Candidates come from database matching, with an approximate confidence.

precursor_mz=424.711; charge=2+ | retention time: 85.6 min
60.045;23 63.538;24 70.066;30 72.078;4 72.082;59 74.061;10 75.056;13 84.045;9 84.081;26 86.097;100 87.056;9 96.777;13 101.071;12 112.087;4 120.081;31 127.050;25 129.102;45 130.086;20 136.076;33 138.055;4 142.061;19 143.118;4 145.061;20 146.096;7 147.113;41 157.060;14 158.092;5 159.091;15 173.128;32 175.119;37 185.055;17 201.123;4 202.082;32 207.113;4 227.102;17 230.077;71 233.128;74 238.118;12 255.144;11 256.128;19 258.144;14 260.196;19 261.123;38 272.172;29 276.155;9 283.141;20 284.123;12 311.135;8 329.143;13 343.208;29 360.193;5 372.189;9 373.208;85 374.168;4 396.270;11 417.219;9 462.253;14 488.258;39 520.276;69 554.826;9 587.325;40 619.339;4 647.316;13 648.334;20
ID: [Carbamidomethyl]-DGVFPEK
Conf.: about even
Also possible: D[Carbamidomethyl]GVFPEK - less likely
Peak labels under the best match:
60.045;23[n/a] 63.538;24[n/a] 70.066;30[imm P] 72.078;4[n/a] 72.082;59[imm V] 74.061;10[n/a] 75.056;13[n/a] 84.045;9[imm E-H2O] 84.081;26[imm K-NH3] 86.097;100[n/a] 87.056;9[n/a] 96.777;13[n/a] 101.071;12[n/a] 112.087;4[n/a] 120.081;31[imm F] 127.050;25[n/a] 129.102;45[y1-H2O+] 130.086;20[y1-NH3+] 136.076;33[n/a] 138.055;4[n/a] 142.061;19[n/a] 143.118;4[n/a] 145.061;20[a1+] 146.096;7[n/a] 147.113;41[y1+] 157.060;14[n/a] 158.092;5[n/a] 159.091;15[n/a] 173.128;32[n/a] 175.119;37[n/a] 185.055;17[n/a] 201.123;4[n/a] 202.082;32[a2+] 207.113;4[n/a] 227.102;17[n/a] 230.077;71[b2+] 233.128;74[n/a] 238.118;12[n/a] 255.144;11[n/a] 256.128;19[n/a] 258.144;14[y2-H2O+] 260.196;19[n/a] 261.123;38[n/a] 272.172;29[n/a] 276.155;9[y2+] 283.141;20[n/a] 284.123;12[n/a] 311.135;8[b3-H2O+] 329.143;13[b3+] 343.208;29[n/a] 360.193;5[n/a] 372.189;9[n/a] 373.208;85[y3+] 374.168;4[int FPE] 396.270;11[n/a] 417.219;9[n/a] 462.253;14[n/a] 488.258;39[n/a] 520.276;69[y4+] 554.826;9[n/a] 587.325;40[n/a] 619.339;4[y5+] 647.316;13[n/a] 648.334;20[n/a]

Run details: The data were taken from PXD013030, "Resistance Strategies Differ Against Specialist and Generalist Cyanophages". Experimental condition: organism: Synechococcus; treatment: cyanophage infection. Digestion: trypsin. Mass spectrometer: Q Exactive. Fragmentation method: HCD.